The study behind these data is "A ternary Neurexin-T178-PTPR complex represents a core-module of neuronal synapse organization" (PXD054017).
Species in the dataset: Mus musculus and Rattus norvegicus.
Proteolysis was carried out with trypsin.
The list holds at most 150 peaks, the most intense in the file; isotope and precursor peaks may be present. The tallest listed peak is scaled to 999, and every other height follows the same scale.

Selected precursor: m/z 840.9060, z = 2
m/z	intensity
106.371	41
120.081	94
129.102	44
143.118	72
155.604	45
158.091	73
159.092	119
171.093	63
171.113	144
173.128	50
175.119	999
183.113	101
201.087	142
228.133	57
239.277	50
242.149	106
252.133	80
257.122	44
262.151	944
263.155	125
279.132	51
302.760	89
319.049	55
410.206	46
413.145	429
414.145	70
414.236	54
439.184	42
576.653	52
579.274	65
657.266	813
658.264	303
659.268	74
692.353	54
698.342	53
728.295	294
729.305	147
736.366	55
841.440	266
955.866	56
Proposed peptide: GLAEAQGAVGVAPFC[+47.9847]SR [85%]
Molecular formula: C70H113N21O25S
Theoretical neutral mass: 1679.7937 Da
Precursor neutral mass: 1679.797 Da
Order not shown by the fragments: G1-L2, E4-A8, V9-V11, P13-F14
Assigned peaks:
120.081 → immonium F
143.118 → a2
158.091 → y1-NH3
171.113 → b2
175.119 → y1
201.087 → int. AE
228.133 → int. GAV
242.149 → b3
257.122 → int. AQG
262.151 → y2
263.155 → y2 isotope
413.145 → y3
414.145 → y3 isotope
657.266 → y5
658.264 → y5 isotope
659.268 → y5 2nd isotope
698.342 → b8
728.295 → y6
729.305 → y6 isotope